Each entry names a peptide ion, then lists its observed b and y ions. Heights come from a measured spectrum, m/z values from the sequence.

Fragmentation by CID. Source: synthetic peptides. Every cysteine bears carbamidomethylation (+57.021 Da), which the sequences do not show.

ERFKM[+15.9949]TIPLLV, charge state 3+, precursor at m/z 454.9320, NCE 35
1132.618	1 b9
922.482	1 b7
809.397	1 b6
802.474	1 y7
708.350	1 b5
655.439	1 y6
623.355	100 b10++
617.373	1 y10++
566.813	18 b9++
561.314	1 b4
539.322	1 y9++
510.271	1 b8++
465.788	1 y8++
461.744	1 b7++
441.307	4 y4
433.219	23 b3
405.202	5 b6++
354.679	1 b5++
344.254	1 y3
286.151	1 b2
281.161	1 b4++
231.170	2 y2
217.113	1 b3++

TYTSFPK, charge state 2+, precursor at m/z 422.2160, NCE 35
742.377	2 y6
697.319	1 b6
600.266	20 b5
579.314	100 y5
478.266	6 y4
453.198	1 b4
391.234	3 y3
371.692	1 y6++
366.166	3 b3
290.160	1 y5++
265.118	36 b2
244.166	3 y2
147.113	1 y1

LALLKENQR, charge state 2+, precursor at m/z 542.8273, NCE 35
971.563	2 y8
910.536	4 b8
900.526	15 y7
787.442	49 y6
782.477	2 b7
674.358	100 y5
668.434	10 b6
546.263	5 y4
486.285	29 y8++
455.771	1 b8++
450.767	98 y7++
417.220	27 y3
411.297	10 b4
394.225	21 y6++
337.683	14 y5++
303.178	4 y2
298.213	46 b3
273.635	1 y4++
270.199	1 b5++
185.128	15 b2
175.119	5 y1

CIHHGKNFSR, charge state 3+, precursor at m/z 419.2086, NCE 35
845.438	2 y7
733.356	3 b6
708.379	9 y6
651.357	2 y5
605.261	2 b5
548.294	14 y9++
548.240	14 b4
541.253	7 b9++
523.262	23 y4
497.737	9 b8++
491.752	96 y8++
424.203	8 b7++
423.222	4 y7++
411.181	100 b3
367.182	29 b6++
354.693	36 y6++
326.182	1 y5++
303.134	3 b5++
274.122	14 b2
262.151	10 y2
262.135	10 y4++
175.119	7 y1

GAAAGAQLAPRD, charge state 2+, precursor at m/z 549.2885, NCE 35
969.511	1 y10
964.532	1 b11
898.474	3 y9
827.437	18 y8
808.431	3 b10
770.416	6 y7
711.378	87 b9
699.378	13 y6
640.341	41 b8
571.320	17 y5
527.257	7 b7
520.778	1 y11++
485.259	9 y10++
482.770	7 b11++
458.236	56 y4
449.741	6 y9++
414.222	1 y8++
399.199	7 b6
387.199	100 y3
385.711	1 y7++
350.193	1 y6++
328.162	3 b5
290.146	3 y2
271.140	4 b4
200.103	2 b3

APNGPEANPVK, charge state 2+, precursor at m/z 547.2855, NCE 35
1022.527	1 y10
947.458	12 b10
925.474	37 y9
848.390	1 b9
811.431	43 y8
754.409	46 y7
751.337	22 b8
657.357	3 y6
637.294	3 b7
566.257	5 b6
528.314	14 y5
511.767	100 y10++
463.241	14 y9++
457.277	11 y4
437.214	1 b5
406.219	4 y8++
377.708	15 y7++
343.234	18 y3
340.162	11 b4
329.182	1 y6++
283.140	3 b3
246.181	1 y2
169.097	4 b2

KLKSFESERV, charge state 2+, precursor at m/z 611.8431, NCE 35
1105.600	1 b9
1094.584	23 y9
981.500	51 y8
949.499	9 b8
853.405	100 y7
820.456	1 b7
766.373	34 y6
733.424	14 b6
619.305	8 y5
604.382	6 b5
553.304	39 b9++
547.796	41 y9++
491.254	81 y8++
490.262	24 y4
457.313	3 b4
410.732	1 b7++
403.230	4 y3
370.281	20 b3
367.216	4 b6++
274.187	7 y2
242.186	18 b2

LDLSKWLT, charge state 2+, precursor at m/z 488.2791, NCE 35
862.467	11 y7
856.493	84 b7
747.440	100 y6
743.409	11 b6
634.356	55 y5
557.329	4 b5
547.324	15 y4
429.234	36 b4
428.750	36 b7++
419.229	7 y3
374.224	20 y6++
372.208	1 b6++
342.202	16 b3
279.168	1 b5++
274.166	1 y4++
233.150	4 y2
229.118	39 b2

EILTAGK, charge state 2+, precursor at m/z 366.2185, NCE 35
602.387	8 y6
585.324	3 b6
528.303	1 b5
489.303	53 y5
457.266	4 b4
376.219	99 y4
301.697	3 y6++
275.171	100 y3
245.155	13 y5++
243.134	17 b2
204.134	49 y2
147.113	6 y1

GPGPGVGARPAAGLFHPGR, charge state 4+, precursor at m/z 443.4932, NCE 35
1158.638	1 b14
1045.554	1 b13
1022.553	1 y10
925.500	1 y9
917.495	1 b11
854.463	1 y8
783.426	1 y7
780.431	1 y16++
749.405	1 b9
731.905	6 y15++
726.405	1 y6
721.886	2 b16++
703.394	2 y14++
653.860	20 y13++
625.349	9 y12++
613.320	4 y5
593.304	1 b8
589.831	1 y11++
579.823	4 b14++
571.981	3 y18+++
523.281	1 b13++
522.267	2 b7
520.623	100 y16+++
511.780	7 y10++
494.770	1 b12++
488.272	29 y15+++
481.593	13 b16+++
466.252	12 y4
465.246	3 b6
459.251	1 b11++
436.242	47 y13+++
427.735	1 y8++
417.235	4 y12+++
393.556	1 y11+++
392.217	1 y7++
375.206	3 b9++
366.177	5 b5
363.706	1 y6++
341.523	1 y10+++
329.193	37 y3
309.172	1 y9+++
309.156	1 b4
307.164	3 y5++
285.493	1 y8+++
242.806	1 y6+++
233.630	10 y4++
232.140	1 y2
212.103	7 b3
175.119	2 y1
165.100	2 y3++
156.089	1 y4+++
155.081	8 b2

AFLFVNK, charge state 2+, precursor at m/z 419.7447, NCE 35
767.445	2 y6
692.377	1 b6
620.377	100 y5
578.334	3 b5
507.293	34 y4
479.265	5 b4
384.226	4 y6++
360.224	8 y3
332.197	15 b3
310.692	4 y5++
261.156	3 y2
254.150	1 y4++
219.113	39 b2
147.113	1 y1

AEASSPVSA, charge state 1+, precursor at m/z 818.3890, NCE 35
747.352	3 y8
729.341	41 b8
642.309	51 b7
618.309	56 y7
547.272	11 y6
543.241	5 b6
460.240	12 y5
446.188	6 b5
373.208	100 y4
359.156	1 b4
276.155	1 y3
272.124	1 b3

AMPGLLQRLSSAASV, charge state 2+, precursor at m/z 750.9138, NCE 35
1383.741	1 b14
1298.743	2 y13
1296.709	4 b13
1225.672	13 b12
1201.690	1 y12
1154.635	9 b11
1144.668	1 y11
1067.603	19 b10
1031.584	3 y10
980.571	11 b9
918.500	4 y9
867.487	4 b8
790.442	3 y8
715.395	2 y14++
711.386	4 b7
692.374	36 b14++
649.875	100 y13++
648.858	64 b13++
634.341	12 y7
613.340	15 b12++
601.349	1 y12++
583.327	16 b6
577.821	2 b11++
534.305	7 b10++
521.257	5 y6
516.296	1 y10++
470.243	2 b5
459.754	1 y9++
434.247	5 b8++
434.225	5 y5
357.159	1 b4
347.193	2 y4
300.138	1 b3
276.155	2 y3

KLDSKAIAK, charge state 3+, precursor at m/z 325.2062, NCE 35
643.377	1 b6
617.398	1 y6
572.340	1 b5
530.366	1 y5
444.245	1 b4
423.258	13 y8++
402.271	7 y4
378.734	1 b7++
366.716	2 y7++
357.213	35 b3
331.234	2 y3
322.192	1 b6++
309.203	100 y6++
286.674	1 b5++
265.687	1 y5++
242.186	3 b2
222.626	1 b4++
218.150	2 y2
201.639	2 y4++
179.110	1 b3++
166.121	1 y3++
147.113	4 y1